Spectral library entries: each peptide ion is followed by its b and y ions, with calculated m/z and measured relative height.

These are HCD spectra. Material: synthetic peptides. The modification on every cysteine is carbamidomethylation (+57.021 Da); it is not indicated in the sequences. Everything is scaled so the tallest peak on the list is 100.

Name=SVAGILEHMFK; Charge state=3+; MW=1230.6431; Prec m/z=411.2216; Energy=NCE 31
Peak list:
147.113 21 (y1),
187.108 48 (b2),
281.644 8 (y4^2+),
294.181 13 (y2),
402.707 31 (y6^2+),
428.250 8 (b5),
487.760 53 (y8^2+),
523.279 12 (y9^2+),
562.281 36 (y4),
691.323 100 (y5),
804.407 51 (y6),
917.491 6 (y7)

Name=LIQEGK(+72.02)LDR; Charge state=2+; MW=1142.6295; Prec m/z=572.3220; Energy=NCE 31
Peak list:
175.119 28 (y1),
227.175 32 (b2),
290.146 18 (y2),
302.177 2 (y4^2+),
330.687 7 (y5^2+),
355.234 10 (b3),
395.209 1 (y6^2+),
403.230 26 (y3),
459.238 11 (y7^2+),
484.277 3 (b4),
515.780 4 (y8^2+),
603.346 7 (y4),
660.367 48 (y5),
741.414 1 (b6),
789.410 53 (y6),
854.498 1 (b7),
917.469 100 (y7),
969.525 1 (b8),
1030.553 8 (y8)

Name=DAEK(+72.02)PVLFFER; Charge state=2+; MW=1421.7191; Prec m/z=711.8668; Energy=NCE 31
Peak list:
175.119 9 (y1),
187.071 8 (b2),
304.162 5 (y2),
316.114 10 (b3),
451.230 4 (y3),
454.255 2 (y7^2+),
516.230 5 (b4),
554.313 6 (y8^2+),
598.298 7 (y4),
711.382 25 (y5),
810.451 4 (y6),
907.504 100 (y7),
1107.620 5 (y8),
1236.662 3 (y9),
1248.615 1 (b10)

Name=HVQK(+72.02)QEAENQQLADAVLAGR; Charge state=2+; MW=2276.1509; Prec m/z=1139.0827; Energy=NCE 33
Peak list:
175.119 21 (y1),
232.140 18 (y2),
237.135 83 (b2),
303.178 27 (y3),
365.193 23 (b3),
416.262 48 (y4),
515.330 18 (y5),
565.309 32 (b4),
586.367 100 (y6),
693.368 30 (b5),
701.394 22 (y7),
772.431 32 (y8),
822.410 26 (b6),
885.515 19 (y9),
893.448 19 (b7),
1013.574 21 (y10),
1022.490 14 (b8),
1136.533 12 (b9),
1141.632 13 (y11),
1255.675 34 (y12),
1264.592 7 (b10),
1384.718 23 (y13),
1392.650 10 (b11),
1455.755 47 (y14),
1576.771 6 (b13),
1584.798 32 (y15),
1691.798 5 (b14),
1712.856 29 (y16),
1861.904 7 (b16),
1912.972 29 (y17)

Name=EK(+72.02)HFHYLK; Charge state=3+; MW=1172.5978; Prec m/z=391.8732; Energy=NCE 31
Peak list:
147.113 100 (y1),
260.197 17 (y2),
280.663 14 (y4^2+),
354.197 25 (y5^2+),
376.180 10 (b5^2+),
422.727 36 (y6^2+),
423.260 17 (y3),
457.711 5 (b6^2+),
467.225 7 (b3),
514.253 20 (b7^2+),
522.785 4 (y7^2+),
560.319 8 (y4),
614.293 2 (b4),
707.388 4 (y5),
751.352 2 (b5)

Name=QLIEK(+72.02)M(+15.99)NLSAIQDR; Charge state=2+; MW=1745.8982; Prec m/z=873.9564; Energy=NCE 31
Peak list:
175.119 100 (y1),
242.150 85 (b2),
290.146 18 (y2),
355.234 33 (b3),
418.204 65 (y3),
484.277 12 (b4),
531.289 35 (y4),
573.297 3 (b9^2+),
602.326 25 (y5),
665.358 34 (b11^2+),
689.358 98 (y6),
802.442 36 (y7),
916.485 74 (y8),
945.471 11 (b7),
1063.520 42 (y9),
1263.636 23 (y10),
1329.708 9 (b11),
1392.679 35 (y11),
1505.763 13 (y12)

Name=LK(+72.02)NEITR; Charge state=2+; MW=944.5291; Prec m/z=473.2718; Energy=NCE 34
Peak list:
175.119 20 (y1),
276.167 7 (y2),
314.207 10 (b2),
389.251 11 (y3),
416.730 4 (y6^2+),
428.250 2 (b3),
518.293 12 (y4),
557.293 2 (b4),
632.336 100 (y5),
670.377 1 (b5),
832.452 44 (y6)

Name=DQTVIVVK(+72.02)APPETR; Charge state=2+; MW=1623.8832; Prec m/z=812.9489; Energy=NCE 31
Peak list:
175.119 70 (y1),
244.093 35 (b2),
276.167 22 (y2),
405.209 1 (y3),
444.209 19 (b4),
478.277 1 (b8^2+),
485.272 13 (y8^2+),
502.262 2 (y4),
557.293 13 (b5),
599.315 100 (y5),
670.352 30 (y6),
755.430 2 (b7),
755.435 2 (y13^2+),
870.468 39 (y7),
969.536 23 (y8),
1068.605 37 (y9),
1181.689 26 (y10),
1280.757 6 (y11),
1381.805 5 (y12)

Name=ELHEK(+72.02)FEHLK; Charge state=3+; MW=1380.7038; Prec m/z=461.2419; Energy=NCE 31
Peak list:
147.113 100 (y1),
199.132 30 (y3^2+),
243.134 41 (b2),
260.197 57 (y2),
337.187 16 (y5^2+),
380.193 23 (b3),
397.256 34 (y3),
437.245 7 (y6^2+),
493.235 1 (b7^2+),
501.766 5 (y7^2+),
526.298 38 (y4),
570.296 51 (y8^2+),
618.306 11 (b9^2+),
626.838 18 (y9^2+),
673.367 36 (y5),
709.352 5 (b5),
856.420 7 (b6),
873.483 6 (y6),
985.463 5 (b7),
1002.525 5 (y7),
1122.521 1 (b8)

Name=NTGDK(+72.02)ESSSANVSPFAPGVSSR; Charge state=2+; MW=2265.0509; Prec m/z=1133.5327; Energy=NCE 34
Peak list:
175.119 28 (y1),
262.151 11 (y2),
349.183 23 (y3),
602.326 90 (y6),
673.363 20 (y7),
717.305 11 (b6),
820.431 12 (y8),
917.484 100 (y9),
1004.516 99 (y10),
1103.584 21 (y11),
1217.627 23 (y12),
1288.664 26 (y13),
1375.696 22 (y14),
1462.729 23 (y15),
1549.760 35 (y16)

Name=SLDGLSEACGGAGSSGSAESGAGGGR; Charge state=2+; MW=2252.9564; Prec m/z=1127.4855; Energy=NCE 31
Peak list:
175.119 13 (y1),
201.123 14 (b2),
232.140 15 (y2),
289.162 19 (y3),
316.150 11 (b3),
346.183 65 (y4),
373.172 32 (b4),
417.220 16 (y5),
474.242 43 (y6),
486.256 14 (b5),
540.239 1 (y13^2+),
561.274 85 (y7),
573.288 15 (b6),
604.269 1 (y15^2+),
661.290 4 (y17^2+),
690.317 31 (y8),
702.330 15 (b7),
741.305 5 (y18^2+),
761.354 31 (y9),
773.368 13 (b8),
776.824 2 (y19^2+),
848.386 21 (y10),
884.861 10 (y21^2+),
905.407 38 (y11),
933.398 5 (b9),
941.403 4 (y22^2+),
969.914 7 (y23^2+),
990.420 2 (b10),
992.439 44 (y12),
1027.427 1 (y24^2+),
1047.441 5 (b11),
1079.471 24 (y13),
1118.478 24 (b12),
1136.493 92 (y14),
1175.500 2 (b13),
1207.530 21 (y15),
1262.532 2 (b14),
1264.551 43 (y16),
1321.573 100 (y17),
1481.603 65 (y18),
1493.617 1 (b17),
1552.641 39 (y19),
1564.654 1 (b18),
1681.683 13 (y20),
1693.697 1 (b19),
1768.715 30 (y21),
1780.729 1 (b20),
1881.799 2 (y22),
1938.821 1 (y23)